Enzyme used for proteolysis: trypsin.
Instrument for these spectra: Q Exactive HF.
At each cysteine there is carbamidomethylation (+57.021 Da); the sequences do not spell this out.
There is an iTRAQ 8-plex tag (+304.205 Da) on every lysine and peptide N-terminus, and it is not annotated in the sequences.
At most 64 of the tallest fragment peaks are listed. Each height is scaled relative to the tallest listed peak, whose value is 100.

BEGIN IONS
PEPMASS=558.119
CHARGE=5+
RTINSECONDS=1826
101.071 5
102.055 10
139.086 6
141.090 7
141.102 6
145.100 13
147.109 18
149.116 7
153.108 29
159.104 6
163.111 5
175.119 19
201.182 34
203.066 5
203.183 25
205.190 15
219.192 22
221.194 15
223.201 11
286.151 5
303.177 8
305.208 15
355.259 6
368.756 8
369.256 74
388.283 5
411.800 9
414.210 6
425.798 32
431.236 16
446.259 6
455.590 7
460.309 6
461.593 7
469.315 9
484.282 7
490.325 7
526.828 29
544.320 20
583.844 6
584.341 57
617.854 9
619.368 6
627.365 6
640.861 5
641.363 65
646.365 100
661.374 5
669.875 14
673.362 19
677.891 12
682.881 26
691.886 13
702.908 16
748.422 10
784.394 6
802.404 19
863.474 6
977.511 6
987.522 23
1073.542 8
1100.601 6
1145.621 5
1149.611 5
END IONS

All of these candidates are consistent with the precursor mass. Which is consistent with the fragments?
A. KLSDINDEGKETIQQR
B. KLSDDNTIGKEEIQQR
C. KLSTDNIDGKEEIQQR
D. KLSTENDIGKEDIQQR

B. b and y ion matches: 9 for A, 17 for B, 12 for C and 8 for D.

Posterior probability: 0.99
Labelled peaks: 175.119 = y1, 303.177 = y2, 431.236 = y3, 544.320 = y4, 673.362 = y5, 802.404 = y6, 617.854 = y7^2+, 646.365 = y8^2+, 702.908 = y9^2+, 369.256 = b1^2+, 425.798 = b2^2+, 469.315 = b3^2+, 526.828 = b4^2+, 584.341 = b5^2+, 641.363 = b6^2+, 691.886 = b7^2+, 748.422 = b8^2+, 286.151 = y2-17, 414.210 = y3-17, 784.394 = y6-18, 460.309 = b3-18^2+, 682.881 = b7-18^2+, 203.066 = SD internal, 490.325 = GK internal, 619.368 = GKE internal, 101.071 = Q immonium, 102.055 = E immonium, 305.208 = whole tag